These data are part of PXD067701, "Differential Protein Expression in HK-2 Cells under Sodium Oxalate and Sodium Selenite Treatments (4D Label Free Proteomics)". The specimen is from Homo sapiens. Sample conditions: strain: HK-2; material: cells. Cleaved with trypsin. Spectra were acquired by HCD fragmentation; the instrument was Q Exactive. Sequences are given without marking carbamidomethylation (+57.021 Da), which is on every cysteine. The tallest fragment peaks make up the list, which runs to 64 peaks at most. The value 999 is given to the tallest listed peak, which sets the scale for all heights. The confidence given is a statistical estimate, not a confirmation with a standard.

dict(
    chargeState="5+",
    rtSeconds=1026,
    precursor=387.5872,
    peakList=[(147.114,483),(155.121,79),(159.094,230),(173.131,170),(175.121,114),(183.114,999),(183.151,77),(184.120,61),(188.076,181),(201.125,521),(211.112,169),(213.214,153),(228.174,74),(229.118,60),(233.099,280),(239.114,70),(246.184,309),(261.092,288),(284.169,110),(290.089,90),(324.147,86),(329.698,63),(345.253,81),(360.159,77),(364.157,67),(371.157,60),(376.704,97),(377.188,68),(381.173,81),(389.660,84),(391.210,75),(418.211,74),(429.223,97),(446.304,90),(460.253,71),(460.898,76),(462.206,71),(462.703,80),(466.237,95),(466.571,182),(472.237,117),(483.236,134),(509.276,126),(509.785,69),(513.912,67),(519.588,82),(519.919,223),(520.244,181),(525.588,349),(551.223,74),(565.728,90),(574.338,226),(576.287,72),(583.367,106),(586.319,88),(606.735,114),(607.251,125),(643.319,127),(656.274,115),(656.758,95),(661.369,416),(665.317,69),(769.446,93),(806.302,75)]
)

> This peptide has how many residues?
Length: 15 residues.

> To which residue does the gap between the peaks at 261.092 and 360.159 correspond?
The gap amounts to 99.067; the matching residue is valine (V) at residue mass 99.068.

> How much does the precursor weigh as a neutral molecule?
A neutral mass of 1932.900 Da follows from (m/z − 1.00728) × 5.

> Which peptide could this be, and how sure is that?
- MEVCENHQHWHTVVK (99%)

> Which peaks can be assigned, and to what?
147.114 y1 | 159.094 immonium W | 173.131 y3++ | 228.174 y2-H2O | 233.099 a2 | 246.184 y2 | 261.092 b2 | 345.253 y3 | 360.159 b3 | 376.704 y6-NH3++ | 391.210 y9+++ | 429.223 y10+++ | 446.304 y4 | 472.237 y11+++ | 509.276 y8-NH3++ | 525.588 y12+++ | 583.367 y5 | 586.319 y9++ | 769.446 y6

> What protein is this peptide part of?
Amyloid beta precursor like protein 2 (APLP2, Q06481), residues 157 to 171.

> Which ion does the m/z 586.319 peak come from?
m/z 586.319, ion y9++, the last 9 residues (HQHWHTVVK), charge 2+.